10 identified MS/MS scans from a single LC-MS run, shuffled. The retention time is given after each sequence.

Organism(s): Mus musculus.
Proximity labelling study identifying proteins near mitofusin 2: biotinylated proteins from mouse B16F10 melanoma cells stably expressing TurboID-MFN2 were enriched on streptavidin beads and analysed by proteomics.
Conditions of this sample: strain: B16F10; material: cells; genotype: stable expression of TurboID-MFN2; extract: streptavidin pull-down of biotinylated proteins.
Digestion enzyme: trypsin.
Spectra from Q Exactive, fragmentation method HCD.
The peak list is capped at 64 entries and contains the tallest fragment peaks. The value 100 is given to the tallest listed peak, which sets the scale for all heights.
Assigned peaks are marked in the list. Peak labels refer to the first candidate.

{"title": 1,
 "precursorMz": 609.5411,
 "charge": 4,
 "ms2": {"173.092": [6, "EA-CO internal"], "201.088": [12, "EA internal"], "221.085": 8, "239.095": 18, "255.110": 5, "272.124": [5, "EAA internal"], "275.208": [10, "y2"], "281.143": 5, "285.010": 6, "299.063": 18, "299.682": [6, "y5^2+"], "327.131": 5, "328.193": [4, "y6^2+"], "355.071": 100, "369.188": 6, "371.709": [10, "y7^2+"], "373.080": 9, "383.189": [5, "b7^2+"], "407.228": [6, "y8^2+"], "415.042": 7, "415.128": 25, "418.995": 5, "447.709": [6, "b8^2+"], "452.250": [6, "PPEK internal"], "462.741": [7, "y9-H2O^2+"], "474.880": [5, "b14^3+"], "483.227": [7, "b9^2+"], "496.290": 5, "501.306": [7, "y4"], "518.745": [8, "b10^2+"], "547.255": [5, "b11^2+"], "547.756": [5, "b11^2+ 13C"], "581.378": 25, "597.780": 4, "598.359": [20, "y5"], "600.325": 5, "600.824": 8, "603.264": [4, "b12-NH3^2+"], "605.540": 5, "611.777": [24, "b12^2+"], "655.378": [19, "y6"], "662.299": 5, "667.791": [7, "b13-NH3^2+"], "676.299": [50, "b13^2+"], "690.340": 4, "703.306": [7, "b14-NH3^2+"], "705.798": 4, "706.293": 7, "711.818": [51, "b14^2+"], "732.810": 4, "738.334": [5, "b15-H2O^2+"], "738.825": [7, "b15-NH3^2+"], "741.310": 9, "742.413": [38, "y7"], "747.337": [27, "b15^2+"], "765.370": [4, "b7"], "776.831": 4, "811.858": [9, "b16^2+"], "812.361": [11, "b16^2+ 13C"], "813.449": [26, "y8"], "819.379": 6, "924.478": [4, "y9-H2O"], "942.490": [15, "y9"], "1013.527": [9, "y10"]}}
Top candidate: KNQEAGHEAAGEEAAEASGPPEKK - 0.99
Elution time: 17.2 minutes

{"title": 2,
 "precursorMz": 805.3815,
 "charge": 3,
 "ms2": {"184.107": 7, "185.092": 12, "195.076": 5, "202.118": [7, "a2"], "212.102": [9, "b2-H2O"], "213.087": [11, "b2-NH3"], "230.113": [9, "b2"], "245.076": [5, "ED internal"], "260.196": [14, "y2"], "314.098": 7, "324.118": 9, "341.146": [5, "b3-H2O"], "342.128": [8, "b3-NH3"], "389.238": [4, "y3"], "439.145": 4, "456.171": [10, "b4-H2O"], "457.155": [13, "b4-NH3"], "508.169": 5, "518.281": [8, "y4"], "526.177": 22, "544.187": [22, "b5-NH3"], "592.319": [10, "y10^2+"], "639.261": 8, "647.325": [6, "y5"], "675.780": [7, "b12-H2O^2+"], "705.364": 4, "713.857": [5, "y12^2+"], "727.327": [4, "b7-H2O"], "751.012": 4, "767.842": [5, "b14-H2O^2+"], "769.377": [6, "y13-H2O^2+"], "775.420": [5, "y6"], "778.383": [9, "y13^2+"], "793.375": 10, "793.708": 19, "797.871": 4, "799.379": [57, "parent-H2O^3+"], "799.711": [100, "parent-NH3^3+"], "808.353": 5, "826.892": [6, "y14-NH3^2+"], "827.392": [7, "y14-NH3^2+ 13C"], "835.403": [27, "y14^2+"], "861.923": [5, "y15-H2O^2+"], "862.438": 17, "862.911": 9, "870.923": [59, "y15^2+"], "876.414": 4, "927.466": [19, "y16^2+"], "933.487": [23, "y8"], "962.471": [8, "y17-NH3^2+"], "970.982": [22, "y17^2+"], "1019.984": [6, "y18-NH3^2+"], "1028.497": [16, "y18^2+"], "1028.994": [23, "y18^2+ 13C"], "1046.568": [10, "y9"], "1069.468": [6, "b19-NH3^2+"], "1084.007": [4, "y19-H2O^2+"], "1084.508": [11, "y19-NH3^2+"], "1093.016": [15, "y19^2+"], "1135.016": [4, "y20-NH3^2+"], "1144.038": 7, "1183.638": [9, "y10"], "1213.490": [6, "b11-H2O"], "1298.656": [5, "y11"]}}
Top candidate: QTEDSLANEQDHLASKEEELK - 0.99
Elution time: 27.8 minutes

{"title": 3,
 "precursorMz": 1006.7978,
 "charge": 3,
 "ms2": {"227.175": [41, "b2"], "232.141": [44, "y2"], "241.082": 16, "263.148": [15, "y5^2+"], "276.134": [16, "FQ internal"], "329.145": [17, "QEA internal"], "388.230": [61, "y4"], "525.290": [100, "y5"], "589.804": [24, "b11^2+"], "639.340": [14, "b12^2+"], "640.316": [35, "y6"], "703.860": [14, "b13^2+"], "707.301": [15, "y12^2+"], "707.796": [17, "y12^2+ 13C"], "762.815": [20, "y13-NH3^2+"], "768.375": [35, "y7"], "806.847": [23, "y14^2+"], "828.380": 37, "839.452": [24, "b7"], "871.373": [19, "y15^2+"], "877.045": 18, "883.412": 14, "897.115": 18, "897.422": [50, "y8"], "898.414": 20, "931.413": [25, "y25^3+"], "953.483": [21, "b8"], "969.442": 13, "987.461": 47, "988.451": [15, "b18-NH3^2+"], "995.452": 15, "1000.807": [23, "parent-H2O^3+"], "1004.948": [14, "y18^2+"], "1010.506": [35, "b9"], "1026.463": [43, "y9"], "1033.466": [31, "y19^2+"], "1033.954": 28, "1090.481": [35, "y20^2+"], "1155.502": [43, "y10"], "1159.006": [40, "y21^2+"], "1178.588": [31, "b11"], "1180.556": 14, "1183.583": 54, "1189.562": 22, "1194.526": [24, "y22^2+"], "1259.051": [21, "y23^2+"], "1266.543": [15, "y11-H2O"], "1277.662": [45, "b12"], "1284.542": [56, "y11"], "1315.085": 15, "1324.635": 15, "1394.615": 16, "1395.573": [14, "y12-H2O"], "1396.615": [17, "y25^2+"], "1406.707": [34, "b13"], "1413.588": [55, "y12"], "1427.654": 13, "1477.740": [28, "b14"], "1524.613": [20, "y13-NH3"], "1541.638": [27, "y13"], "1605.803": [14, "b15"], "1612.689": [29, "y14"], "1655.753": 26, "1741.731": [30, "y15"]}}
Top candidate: LLFQEAHNGPAVEAQEEEEEQDHGVGR - 0.99
Elution time: 31.6 minutes

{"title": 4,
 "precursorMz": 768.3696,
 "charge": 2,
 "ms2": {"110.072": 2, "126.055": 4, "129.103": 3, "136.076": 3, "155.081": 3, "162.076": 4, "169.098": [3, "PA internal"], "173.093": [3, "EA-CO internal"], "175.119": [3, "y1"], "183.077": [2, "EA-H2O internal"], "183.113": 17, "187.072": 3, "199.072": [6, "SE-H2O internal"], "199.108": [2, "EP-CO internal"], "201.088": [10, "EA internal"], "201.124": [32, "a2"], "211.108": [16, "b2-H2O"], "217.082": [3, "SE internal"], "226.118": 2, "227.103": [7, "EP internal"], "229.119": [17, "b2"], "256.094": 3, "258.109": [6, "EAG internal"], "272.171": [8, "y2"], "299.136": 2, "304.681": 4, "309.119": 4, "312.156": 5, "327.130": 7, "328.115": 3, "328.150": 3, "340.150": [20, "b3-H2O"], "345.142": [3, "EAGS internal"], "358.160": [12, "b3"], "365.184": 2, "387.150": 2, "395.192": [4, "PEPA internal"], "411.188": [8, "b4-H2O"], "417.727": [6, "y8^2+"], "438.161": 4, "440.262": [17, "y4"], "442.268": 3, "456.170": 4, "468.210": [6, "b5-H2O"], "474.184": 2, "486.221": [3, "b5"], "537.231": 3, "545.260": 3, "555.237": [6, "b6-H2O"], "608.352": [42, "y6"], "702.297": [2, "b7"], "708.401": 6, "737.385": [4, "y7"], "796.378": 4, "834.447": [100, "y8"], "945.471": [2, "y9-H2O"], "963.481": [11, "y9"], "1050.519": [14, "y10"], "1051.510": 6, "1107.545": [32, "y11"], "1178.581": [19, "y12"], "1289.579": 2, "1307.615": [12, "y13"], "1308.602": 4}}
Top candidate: EVEAGSEPEPAPAPR - 0.99
Elution time: 20.8 minutes

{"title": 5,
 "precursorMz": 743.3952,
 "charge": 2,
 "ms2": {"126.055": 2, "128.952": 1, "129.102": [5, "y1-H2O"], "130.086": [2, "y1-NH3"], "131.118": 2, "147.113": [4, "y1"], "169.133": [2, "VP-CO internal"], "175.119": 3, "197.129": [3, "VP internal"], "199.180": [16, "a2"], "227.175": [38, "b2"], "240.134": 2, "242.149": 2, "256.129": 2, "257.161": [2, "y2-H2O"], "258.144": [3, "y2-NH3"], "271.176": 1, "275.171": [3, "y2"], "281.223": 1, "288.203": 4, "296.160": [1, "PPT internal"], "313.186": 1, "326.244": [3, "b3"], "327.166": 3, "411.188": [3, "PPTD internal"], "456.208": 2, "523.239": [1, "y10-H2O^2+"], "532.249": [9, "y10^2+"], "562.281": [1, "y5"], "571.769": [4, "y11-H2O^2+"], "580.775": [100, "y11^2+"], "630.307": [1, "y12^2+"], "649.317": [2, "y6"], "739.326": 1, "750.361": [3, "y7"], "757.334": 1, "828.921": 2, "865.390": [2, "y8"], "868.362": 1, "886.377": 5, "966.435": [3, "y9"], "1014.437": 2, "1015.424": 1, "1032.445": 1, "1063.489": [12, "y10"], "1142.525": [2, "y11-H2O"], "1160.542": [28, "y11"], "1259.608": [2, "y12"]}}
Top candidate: ILVPPTDTSGTEQK - 0.99
Elution time: 25.4 minutes

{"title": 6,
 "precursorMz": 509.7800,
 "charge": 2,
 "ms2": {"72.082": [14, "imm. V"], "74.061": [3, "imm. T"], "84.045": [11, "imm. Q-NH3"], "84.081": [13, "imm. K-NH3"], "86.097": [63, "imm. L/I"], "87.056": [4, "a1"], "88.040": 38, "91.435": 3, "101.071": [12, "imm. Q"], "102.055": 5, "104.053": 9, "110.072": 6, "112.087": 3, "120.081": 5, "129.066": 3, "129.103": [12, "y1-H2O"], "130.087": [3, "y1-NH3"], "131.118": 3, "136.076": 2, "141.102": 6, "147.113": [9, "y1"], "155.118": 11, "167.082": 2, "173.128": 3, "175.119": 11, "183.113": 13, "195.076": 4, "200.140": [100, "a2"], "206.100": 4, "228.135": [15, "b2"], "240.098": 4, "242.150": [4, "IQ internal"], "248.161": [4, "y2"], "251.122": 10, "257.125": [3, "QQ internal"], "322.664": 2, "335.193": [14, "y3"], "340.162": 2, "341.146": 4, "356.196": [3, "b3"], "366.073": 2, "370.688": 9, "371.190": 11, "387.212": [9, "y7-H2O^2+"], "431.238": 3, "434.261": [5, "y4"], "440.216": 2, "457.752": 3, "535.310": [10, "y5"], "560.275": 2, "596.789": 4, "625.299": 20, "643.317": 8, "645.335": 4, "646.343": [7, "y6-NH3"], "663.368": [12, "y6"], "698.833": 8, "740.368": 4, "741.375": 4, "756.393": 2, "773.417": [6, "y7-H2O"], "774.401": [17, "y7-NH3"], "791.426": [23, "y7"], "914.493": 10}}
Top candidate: NIQQTVSTK - 0.99
Elution time: 18.1 minutes

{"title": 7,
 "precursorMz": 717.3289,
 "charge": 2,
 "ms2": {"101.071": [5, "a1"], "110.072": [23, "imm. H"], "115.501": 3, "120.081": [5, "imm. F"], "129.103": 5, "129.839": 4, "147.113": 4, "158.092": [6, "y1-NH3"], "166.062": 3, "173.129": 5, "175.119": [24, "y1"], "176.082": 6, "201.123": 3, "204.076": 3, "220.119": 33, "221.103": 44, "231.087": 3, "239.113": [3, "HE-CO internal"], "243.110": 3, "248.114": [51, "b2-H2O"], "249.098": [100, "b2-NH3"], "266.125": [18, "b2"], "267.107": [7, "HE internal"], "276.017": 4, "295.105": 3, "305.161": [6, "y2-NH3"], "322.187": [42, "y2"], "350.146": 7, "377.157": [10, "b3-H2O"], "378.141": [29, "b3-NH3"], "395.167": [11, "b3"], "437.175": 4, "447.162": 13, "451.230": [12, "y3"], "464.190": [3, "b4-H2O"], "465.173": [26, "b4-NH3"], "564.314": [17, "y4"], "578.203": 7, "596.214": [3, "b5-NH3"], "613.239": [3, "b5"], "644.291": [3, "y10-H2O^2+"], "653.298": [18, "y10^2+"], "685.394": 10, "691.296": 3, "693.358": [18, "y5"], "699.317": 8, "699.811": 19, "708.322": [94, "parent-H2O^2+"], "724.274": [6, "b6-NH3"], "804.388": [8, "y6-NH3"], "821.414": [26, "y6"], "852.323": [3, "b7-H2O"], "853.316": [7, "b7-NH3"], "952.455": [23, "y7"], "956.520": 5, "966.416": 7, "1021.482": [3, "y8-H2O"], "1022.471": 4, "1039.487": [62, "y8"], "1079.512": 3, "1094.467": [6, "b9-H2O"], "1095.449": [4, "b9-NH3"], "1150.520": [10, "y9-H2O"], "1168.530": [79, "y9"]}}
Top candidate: QHESMQELEFR - 0.99
Elution time: 28.3 minutes

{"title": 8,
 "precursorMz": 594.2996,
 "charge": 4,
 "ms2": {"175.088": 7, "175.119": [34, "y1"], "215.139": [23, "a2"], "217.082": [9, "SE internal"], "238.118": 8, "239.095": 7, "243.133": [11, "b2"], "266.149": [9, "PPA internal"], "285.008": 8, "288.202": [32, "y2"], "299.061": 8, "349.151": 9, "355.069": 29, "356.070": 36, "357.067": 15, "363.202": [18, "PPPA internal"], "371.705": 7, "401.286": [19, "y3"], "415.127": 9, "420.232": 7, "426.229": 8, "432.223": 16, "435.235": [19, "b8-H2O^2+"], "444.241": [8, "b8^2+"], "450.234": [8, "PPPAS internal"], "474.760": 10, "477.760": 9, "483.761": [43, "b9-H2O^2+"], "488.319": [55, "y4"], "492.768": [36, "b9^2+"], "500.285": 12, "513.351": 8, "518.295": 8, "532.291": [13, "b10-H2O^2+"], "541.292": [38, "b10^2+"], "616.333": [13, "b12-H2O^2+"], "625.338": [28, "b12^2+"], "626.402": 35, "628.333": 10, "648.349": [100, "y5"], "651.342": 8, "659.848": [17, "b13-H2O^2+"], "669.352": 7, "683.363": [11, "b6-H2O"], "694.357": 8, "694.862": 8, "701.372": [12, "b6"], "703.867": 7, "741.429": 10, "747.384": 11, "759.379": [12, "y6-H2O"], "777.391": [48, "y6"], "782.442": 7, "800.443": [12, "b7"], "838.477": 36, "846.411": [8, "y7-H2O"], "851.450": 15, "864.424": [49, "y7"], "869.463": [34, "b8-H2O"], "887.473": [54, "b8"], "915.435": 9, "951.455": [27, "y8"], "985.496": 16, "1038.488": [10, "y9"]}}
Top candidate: ELLAHHVSPPPASSSSEC[+57.0215]SLIR - 0.99
Elution time: 28.9 minutes

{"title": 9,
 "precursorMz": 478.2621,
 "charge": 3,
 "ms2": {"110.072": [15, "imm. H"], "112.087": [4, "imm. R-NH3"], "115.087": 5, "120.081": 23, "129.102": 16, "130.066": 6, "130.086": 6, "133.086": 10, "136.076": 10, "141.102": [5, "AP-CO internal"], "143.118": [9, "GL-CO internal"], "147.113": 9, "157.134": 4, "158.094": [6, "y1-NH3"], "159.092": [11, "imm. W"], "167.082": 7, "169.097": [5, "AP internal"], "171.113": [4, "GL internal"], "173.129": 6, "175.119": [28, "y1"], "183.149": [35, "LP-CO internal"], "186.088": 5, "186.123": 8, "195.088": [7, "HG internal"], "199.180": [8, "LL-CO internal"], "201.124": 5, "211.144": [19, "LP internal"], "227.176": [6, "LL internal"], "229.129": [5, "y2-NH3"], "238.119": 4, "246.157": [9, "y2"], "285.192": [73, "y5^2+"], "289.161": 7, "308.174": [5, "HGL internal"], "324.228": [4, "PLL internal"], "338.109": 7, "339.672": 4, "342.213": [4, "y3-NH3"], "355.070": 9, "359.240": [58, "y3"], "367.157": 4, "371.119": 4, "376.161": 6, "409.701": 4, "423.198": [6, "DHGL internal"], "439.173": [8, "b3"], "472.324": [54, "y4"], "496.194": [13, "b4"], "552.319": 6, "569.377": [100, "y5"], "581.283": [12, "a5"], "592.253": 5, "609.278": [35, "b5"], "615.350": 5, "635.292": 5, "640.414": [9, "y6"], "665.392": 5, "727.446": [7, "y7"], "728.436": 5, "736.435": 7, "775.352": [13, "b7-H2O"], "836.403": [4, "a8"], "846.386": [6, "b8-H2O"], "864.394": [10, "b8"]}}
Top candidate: WDHGLPSAPLLAR - 0.99
Elution time: 35.8 minutes

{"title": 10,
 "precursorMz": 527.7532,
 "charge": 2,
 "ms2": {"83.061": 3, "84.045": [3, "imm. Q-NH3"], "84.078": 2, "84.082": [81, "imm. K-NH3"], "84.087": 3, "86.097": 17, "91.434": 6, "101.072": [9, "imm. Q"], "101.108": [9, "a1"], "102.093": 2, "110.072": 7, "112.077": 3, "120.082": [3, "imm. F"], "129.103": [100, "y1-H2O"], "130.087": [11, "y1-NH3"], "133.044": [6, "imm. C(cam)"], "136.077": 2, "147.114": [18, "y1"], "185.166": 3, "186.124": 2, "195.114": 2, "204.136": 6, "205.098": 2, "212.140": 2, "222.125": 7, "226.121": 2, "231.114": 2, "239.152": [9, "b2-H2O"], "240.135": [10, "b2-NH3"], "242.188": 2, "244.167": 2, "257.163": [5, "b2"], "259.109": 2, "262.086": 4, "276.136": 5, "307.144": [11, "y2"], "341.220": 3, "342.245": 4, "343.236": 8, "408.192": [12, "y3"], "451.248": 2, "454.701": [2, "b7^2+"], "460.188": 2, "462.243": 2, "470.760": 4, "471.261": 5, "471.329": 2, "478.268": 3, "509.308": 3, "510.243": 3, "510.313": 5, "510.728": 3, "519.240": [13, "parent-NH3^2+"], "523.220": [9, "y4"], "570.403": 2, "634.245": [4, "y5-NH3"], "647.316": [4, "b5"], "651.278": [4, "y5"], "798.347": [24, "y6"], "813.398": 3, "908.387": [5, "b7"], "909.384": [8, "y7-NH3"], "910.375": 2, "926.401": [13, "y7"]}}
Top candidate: KQFQDTC[+57.0215]K - 0.99
Elution time: 12.8 minutes